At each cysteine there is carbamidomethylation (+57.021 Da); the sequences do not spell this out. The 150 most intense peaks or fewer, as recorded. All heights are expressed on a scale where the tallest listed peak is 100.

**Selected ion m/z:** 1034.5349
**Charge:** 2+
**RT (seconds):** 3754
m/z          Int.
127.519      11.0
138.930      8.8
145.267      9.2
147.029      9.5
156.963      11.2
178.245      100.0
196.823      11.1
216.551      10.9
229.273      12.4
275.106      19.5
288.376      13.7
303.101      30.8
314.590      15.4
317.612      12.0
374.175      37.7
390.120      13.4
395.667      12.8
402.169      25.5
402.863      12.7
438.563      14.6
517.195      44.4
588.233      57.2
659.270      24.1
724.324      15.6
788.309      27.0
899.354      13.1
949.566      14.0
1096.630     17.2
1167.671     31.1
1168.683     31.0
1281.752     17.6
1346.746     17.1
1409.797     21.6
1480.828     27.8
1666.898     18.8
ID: [+42.0106]-MEVDAAELASLLTDLHVAK
Confidence: 0.40
Precursor neutral mass: 2067.055 Da
Fragment annotation: 1096.630 [y10], 1167.671 [y11 +A], 1409.797 [y13 +EL], 1480.828 [y14 +A], 1666.898 [y16 +DA], 303.101 [b2 +[+42.0106]-ME], 402.169 [b3 +V], 517.195 [b4 +D], 588.233 [b5 +A], 659.270 [b6 +A], 788.309 [b7 +E], 275.106 [a2], 374.175 [a3], 1168.683 [y11 13C]

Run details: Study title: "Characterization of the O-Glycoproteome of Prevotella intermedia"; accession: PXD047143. The specimen is from Prevotella intermedia ATCC 25611 = DSM 20706. Experimental condition: strain: ATCC 25611. Digestion of the proteins employed trypsin. MS instrument: Orbitrap Fusion Lumos.